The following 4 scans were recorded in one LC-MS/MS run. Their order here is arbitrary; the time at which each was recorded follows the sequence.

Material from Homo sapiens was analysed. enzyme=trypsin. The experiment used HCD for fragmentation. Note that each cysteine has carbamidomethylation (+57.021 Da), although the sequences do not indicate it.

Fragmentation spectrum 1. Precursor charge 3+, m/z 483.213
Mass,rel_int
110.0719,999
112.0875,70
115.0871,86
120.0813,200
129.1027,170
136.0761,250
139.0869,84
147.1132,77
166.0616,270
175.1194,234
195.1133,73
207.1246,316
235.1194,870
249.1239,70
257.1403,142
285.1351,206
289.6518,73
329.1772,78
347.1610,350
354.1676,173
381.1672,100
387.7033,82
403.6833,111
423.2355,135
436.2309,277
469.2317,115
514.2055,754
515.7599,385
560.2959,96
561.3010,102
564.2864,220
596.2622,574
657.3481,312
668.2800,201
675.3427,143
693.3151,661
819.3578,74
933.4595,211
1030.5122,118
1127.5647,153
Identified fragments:
| m/z | ion |
|---|---|
| 175.12 | y1 +R |
| 436.23 | y3 +FN |
| 596.26 | y4 +C |
| 693.32 | y5 +P |
| 347.16 | y5(2+) |
| 285.14 | b2 +HF |
| 514.21 | b4 +ND |
| 668.28 | b6 +PG |
| 819.36 | y7-H2O |
| 381.17 | b3-H2O |
| 257.14 | a2 |
| 110.07 | imm(H) |
| 112.09 | imm(R-NH3) |
| 120.08 | imm(F) |
Top candidate: HFNDPGSPCFNR
How sure: almost certain
tR = 28.0 min

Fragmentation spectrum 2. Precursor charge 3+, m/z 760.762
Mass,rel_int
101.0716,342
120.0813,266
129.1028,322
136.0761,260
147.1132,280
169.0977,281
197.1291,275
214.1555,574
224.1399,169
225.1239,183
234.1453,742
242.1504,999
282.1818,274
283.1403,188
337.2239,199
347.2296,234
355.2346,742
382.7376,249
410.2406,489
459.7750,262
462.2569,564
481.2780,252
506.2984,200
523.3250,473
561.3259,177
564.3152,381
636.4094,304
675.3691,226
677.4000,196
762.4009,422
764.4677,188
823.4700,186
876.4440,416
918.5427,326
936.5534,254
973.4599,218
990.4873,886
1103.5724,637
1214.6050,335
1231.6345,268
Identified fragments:
| m/z | ion |
|---|---|
| 147.11 | y1 +K |
| 234.15 | y2 +S |
| 347.23 | y3 +I |
| 462.26 | y4 +D |
| 561.33 | y5 +V |
| 675.37 | y6 +N |
| 762.40 | y7 +S |
| 876.44 | y8 +N |
| 990.49 | y9 +N |
| 1103.57 | y10 +L |
| 1231.63 | y11 +Q |
| 242.15 | b2 +QL |
| 355.23 | b3 +L |
| 523.33 | b5 +PA |
| 636.41 | b6 +L |
| 764.47 | b7 +Q |
| 936.55 | b9 +AT |
| 129.10 | y1-H2O |
| 973.46 | y9-NH3 |
| 1214.61 | y11-NH3 |
| 224.14 | b2-H2O |
| 225.12 | b2-NH3 |
| 337.22 | b3-H2O |
| 506.30 | b5-NH3 |
| 918.54 | b9-H2O |
| 101.07 | a1 |
| 214.16 | a2 |
| 169.10 | int. PA |
| 282.18 | int. LPA |
| 410.24 | int. PALQ |
| 481.28 | int. PALQA |
Top candidate: QLLPALQATLQLNNSNVDISK
How sure: almost certain
tR = 63.4 min

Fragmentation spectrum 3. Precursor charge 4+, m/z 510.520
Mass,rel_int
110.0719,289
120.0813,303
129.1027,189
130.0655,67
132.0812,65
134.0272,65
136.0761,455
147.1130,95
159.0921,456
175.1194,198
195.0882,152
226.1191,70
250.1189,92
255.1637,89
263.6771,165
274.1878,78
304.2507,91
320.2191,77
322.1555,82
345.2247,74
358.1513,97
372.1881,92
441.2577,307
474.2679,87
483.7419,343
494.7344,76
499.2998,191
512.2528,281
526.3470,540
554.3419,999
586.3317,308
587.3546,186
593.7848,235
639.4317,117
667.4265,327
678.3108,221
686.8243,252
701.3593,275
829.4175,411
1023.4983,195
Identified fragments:
| m/z | ion |
|---|---|
| 175.12 | y1 +R |
| 274.19 | y2 +V |
| 499.30 | y4 +PQ |
| 586.33 | y5 +S |
| 701.36 | y6 +D |
| 829.42 | y7 +Q |
| 483.74 | y8(2+) +H |
| 1023.50 | y9 +G |
| 512.25 | y9(2+) |
| 593.78 | y10(2+) +Y |
| 686.82 | y11(2+) +W |
| 441.26 | b4 |
| 554.34 | b5 +L |
| 667.43 | b6 +L |
| 678.31 | y11-NH3(2+) |
| 526.35 | a5 |
| 639.43 | a6 |
| 195.09 | int. GH |
| 226.12 | int. PQ |
| 358.15 | int. YGH |
| 110.07 | imm(H) |
| 136.08 | imm(Y) |
| 159.09 | imm(W) |
Top candidate: IRGNLLWYGHQDSPQVR
How sure: almost certain
tR = 42.4 min

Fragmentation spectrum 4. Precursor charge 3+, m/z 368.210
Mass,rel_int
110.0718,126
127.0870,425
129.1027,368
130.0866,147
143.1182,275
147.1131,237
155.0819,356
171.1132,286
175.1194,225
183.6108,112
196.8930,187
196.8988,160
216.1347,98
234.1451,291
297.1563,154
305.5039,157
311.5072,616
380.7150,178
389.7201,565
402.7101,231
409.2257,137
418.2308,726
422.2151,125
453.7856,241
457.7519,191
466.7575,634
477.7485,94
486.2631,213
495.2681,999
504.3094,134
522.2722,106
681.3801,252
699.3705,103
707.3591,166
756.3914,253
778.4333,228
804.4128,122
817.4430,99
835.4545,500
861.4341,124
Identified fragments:
| m/z | ion |
|---|---|
| 147.11 | y1 +K |
| 234.15 | y2 +S |
| 681.38 | y6 |
| 778.43 | y7 +P |
| 389.72 | y7(2+) |
| 835.45 | y8 +G |
| 418.23 | y8(2+) |
| 466.76 | y9(2+) +P |
| 311.51 | y9(3+) |
| 495.27 | y10(2+) +G |
| 171.11 | b2 +LG |
| 129.10 | y1-H2O |
| 130.09 | y1-NH3 |
| 216.13 | y2-H2O |
| 380.72 | y7-H2O(2+) |
| 817.44 | y8-H2O |
| 409.23 | y8-H2O(2+) |
| 457.75 | y9-H2O(2+) |
| 486.26 | y10-H2O(2+) |
| 143.12 | a2 |
| 127.09 | int. GP-CO |
| 155.08 | int. GP |
| 110.07 | imm(H) |
Top candidate: LGPGPPRGHSK
How sure: almost certain
tR = 8.6 min